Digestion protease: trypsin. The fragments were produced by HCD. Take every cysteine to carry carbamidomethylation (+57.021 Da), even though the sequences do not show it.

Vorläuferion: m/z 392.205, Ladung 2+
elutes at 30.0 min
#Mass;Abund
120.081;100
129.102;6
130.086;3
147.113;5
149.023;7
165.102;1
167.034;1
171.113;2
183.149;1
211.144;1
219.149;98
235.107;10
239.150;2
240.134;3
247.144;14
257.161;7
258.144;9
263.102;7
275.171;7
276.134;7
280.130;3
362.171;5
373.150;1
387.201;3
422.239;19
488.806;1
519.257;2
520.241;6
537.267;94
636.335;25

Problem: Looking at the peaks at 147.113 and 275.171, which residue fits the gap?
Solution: Gap 128.058: glutamine (Q), residue mass 128.059.

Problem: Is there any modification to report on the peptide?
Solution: No reportable modification.

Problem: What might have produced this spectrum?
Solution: FVDFQK (99%)

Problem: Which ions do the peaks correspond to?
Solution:
120.081 imm(F)
129.102 y1-H2O
130.086 y1-NH3
147.113 y1
219.149 a2
235.107 DF-CO internal
247.144 b2
257.161 y2-H2O
258.144 y2-NH3
263.102 DF internal
275.171 y2
276.134 FQ internal
362.171 b3
422.239 y3
519.257 y4-H2O
520.241 y4-NH3
537.267 y4
636.335 y5

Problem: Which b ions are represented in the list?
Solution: b2 and b3.

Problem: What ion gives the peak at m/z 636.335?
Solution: Peak m/z 636.335 -> y5: the last 5 residues (VDFQK), charge 1+.